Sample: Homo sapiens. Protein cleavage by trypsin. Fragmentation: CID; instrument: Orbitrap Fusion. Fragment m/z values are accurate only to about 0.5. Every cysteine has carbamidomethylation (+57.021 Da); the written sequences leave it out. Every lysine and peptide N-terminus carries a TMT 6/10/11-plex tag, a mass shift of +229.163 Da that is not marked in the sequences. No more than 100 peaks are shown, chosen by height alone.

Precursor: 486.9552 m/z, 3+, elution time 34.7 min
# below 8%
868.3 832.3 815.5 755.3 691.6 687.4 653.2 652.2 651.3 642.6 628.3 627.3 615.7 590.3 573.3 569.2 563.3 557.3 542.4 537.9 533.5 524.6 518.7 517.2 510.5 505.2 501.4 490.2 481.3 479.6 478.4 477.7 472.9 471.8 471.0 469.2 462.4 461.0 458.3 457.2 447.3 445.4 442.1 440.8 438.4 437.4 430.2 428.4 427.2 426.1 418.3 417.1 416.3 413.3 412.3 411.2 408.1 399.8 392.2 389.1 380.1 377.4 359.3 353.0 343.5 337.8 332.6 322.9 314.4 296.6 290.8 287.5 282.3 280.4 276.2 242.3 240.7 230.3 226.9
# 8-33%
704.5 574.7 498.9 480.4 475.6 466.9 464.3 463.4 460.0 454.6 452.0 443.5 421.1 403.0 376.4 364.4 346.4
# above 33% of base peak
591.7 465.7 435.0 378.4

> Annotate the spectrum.
376.4 y1, 463.4 y2, 704.5 y4, 353.0 y4^2, 480.4 b2, 378.4 b4^2, 435.0 b5^2, 498.9 b6^2, 542.4 b7^2, 462.4 b2-18, 377.4 y1 isotope, 464.3 y2 isotope, 481.3 b2 isotope

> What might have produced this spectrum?
LHM[Oxidation]QLQSK (confident, 99%)

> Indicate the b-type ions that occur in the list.
b2, b4, b5, b6 and b7.

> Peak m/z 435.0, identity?
m/z 435.0 is labelled b5^2, which refers to the first 5 residues (LHMQL), charge 2+.

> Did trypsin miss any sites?
Missed sites: 0.

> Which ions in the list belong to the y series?
y1, y2 and y4.